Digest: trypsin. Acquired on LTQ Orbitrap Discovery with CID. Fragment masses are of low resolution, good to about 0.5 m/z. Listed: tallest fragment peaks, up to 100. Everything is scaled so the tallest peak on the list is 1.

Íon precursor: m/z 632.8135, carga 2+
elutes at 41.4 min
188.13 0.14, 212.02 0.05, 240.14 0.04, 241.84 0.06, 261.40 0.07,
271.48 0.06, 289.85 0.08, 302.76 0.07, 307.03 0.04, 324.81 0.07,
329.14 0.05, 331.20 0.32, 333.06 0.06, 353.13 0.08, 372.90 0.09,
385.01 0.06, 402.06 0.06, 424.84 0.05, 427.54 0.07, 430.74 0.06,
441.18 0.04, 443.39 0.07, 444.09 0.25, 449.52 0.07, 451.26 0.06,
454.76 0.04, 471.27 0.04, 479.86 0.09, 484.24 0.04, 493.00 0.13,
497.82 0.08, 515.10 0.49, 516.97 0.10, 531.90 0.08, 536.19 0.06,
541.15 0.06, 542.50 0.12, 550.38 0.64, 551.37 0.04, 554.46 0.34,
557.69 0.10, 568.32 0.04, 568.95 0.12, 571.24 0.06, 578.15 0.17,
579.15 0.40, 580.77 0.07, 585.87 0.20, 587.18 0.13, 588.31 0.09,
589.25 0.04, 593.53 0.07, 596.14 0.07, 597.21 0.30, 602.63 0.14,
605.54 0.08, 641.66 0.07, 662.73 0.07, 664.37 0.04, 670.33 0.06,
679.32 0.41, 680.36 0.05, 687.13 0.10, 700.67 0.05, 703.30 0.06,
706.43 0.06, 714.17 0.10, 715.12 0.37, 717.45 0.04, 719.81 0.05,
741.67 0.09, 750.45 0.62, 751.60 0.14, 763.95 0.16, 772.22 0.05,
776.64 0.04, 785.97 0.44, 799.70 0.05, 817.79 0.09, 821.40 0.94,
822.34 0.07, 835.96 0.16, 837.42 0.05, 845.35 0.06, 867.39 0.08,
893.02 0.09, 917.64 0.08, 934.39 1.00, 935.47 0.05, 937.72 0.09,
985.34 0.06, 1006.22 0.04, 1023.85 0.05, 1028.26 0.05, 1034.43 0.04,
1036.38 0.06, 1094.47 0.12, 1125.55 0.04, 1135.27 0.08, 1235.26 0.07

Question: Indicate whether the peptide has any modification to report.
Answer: Yes, the peptide has carbamidomethylation on the N-terminus and carbamidomethylation on C2.

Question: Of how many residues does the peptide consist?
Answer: Length: 11 residues.

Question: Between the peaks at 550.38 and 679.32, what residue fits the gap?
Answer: The separation is 128.94, consistent with glutamate (E) at residue mass 129.04.

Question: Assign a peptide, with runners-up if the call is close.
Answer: [+57.0215]-LC[+57.0215]LAAEGFGNR
Chance of being right: 0.85

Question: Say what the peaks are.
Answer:
* 493.00 = y4+
* 550.38 = y5+
* 679.32 = y6+
* 750.45 = y7+
* 821.40 = y8+
* 934.39 = y9+
* 1094.47 = y10+
* 331.20 = b2+
* 444.09 = b3+
* 515.10 = b4+
* 715.12 = b6+
* 772.22 = b7+
* 329.14 = y3-NH3+
* 568.32 = b5-H2O+
* 551.37 = y5+ isotope
* 680.36 = y6+ isotope
* 751.60 = y7+ isotope
* 822.34 = y8+ isotope
* 935.47 = y9+ isotope

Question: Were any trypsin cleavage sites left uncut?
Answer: None were missed.